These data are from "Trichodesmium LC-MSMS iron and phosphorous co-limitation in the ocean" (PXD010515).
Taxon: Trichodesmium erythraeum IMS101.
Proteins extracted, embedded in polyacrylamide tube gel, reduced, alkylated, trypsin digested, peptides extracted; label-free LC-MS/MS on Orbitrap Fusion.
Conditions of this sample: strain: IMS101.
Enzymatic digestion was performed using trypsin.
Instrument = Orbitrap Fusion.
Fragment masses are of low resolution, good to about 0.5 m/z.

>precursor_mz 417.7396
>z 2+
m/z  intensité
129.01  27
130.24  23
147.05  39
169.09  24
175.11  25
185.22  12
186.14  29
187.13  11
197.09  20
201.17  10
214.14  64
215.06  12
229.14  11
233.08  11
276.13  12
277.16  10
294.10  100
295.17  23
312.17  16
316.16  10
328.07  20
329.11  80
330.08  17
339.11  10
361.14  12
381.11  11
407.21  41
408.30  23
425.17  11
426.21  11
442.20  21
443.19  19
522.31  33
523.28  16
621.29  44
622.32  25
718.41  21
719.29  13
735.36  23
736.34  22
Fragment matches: y1-H2O = 129.01 | y1 = 147.05 | a2 = 186.14 | b2-NH3 = 197.09 | b2 = 214.14 | y2-H2O = 276.13 | y2 = 294.10 | y3 = 407.21 | y4 = 522.31 | y5 = 621.29 | y6 = 735.36
Best hit: VNVDIFK
Confidence: confident
Next best: none found
Molecular formula: C39H63N9O11
Calculated monoisotopic mass: 833.4647 Da
Explained intensity: 45%
Cleavages seen: 6 of 6
Protein match: Glucose-methanol-choline oxidoreductase (Tery_0275, Q119R7)
Protein positions: 50-56
Neutral mass: 833.465 Da
Stretches of unproven order: none